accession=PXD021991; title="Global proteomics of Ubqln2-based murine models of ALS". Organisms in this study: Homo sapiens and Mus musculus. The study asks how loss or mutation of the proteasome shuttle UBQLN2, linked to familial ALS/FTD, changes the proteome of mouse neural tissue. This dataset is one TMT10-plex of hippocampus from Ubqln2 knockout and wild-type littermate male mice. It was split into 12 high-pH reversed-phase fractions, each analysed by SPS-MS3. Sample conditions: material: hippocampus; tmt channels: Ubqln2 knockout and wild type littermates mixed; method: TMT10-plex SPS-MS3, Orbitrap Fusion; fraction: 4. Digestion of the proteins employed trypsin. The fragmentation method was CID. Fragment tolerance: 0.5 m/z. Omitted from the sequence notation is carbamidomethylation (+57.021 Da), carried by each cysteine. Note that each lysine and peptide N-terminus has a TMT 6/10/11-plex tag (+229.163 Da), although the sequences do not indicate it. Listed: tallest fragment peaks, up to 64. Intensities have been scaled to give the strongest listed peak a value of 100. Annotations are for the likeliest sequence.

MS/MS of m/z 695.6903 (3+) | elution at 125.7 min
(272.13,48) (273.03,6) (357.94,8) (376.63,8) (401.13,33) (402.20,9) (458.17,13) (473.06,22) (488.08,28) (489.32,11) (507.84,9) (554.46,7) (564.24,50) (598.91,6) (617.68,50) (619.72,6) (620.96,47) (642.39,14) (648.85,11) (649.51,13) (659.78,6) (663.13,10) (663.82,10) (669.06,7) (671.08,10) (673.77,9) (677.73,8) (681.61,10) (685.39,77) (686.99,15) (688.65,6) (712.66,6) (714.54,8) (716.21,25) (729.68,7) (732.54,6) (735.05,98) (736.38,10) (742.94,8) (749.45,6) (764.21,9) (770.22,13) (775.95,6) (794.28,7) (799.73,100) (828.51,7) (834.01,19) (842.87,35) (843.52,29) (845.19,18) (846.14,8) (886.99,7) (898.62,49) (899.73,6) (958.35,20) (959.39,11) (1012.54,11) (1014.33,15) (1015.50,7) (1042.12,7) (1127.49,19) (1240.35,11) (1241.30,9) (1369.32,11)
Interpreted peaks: 799.73 is b13^2+, 735.05 is b12^2+, 685.39 is b11^2+, 564.24 is b9^2+, 898.62 is b15-H2O^2+, 272.13 is y2, 620.96 is b10^2+, 842.87 is b14^2+, 401.13 is y3, 488.08 is y4, 716.21 is y6, 958.35 is y8, 1127.49 is b9, 834.01 is b14-H2O^2+, 845.19 is y7, 1014.33 is b8, 686.99 is y12^2+, 642.39 is b4, 458.17 is b2, 770.22 is b6, 959.39 is y8 isotope, 1240.35 is b10, 507.84 is b8^2+, 1241.30 is b10 isotope, 402.20 is y3 isotope, 846.14 is y7 isotope, 677.73 is y12-H2O^2+, 1015.50 is b8 isotope
ID: DLPSAGDEILEVESEPR 99%
Monoisotopic mass: 2084.0476 Da
Intensity explained: 69%
Bonds covered: 12 of 16
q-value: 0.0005
Protein match: Translation initiation factor IF-2, mitochondrial (Mtif2, Q91YJ5)
Position in protein: 423-439
Neutral mass: 2084.049 Da